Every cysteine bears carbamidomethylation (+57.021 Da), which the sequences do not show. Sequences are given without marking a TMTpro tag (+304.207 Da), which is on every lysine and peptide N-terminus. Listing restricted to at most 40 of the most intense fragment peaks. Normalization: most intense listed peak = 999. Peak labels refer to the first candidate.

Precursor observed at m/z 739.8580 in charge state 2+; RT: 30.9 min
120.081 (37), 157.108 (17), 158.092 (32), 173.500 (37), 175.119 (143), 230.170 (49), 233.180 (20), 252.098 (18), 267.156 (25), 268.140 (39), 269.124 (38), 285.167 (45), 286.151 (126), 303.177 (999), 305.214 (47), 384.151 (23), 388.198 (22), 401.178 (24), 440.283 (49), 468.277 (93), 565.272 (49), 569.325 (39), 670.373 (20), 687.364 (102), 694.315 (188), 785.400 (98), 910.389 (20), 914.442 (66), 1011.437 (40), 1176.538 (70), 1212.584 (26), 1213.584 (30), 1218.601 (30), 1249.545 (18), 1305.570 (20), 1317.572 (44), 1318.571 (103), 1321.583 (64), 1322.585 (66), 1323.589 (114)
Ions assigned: F immonium 120.081 | y1-H2O 157.108 | y1-NH3 158.092 | y1 175.119 | y2-H2O 285.167 | y2-NH3 286.151 | y2 303.177 | intact tag 305.214 | y3-NH3 401.178 | a1 440.283 | b1 468.277 | y4 565.272 | b2 569.325 | b3 670.373 | y5 694.315 | b4 785.400 | y7 910.389 | b5 914.442 | y8 1011.437 | b7 1176.538
Peptide: YTTDEFDQR
Match confidence: confident
Next best: nothing close
Modifications: only the fixed ones; Chemical formula: C58[13C]7H96N14[15N]2O23; Matched intensity: 71%; Bond coverage: 7 of 8; Protein's organism: Rattus norvegicus

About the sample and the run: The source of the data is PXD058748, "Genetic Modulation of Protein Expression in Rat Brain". Organism of origin: Rattus norvegicus. Sample conditions: material: whole brain. Digestion: trypsin. The measurements used Orbitrap Fusion as the mass spectrometer and HCD for fragmentation.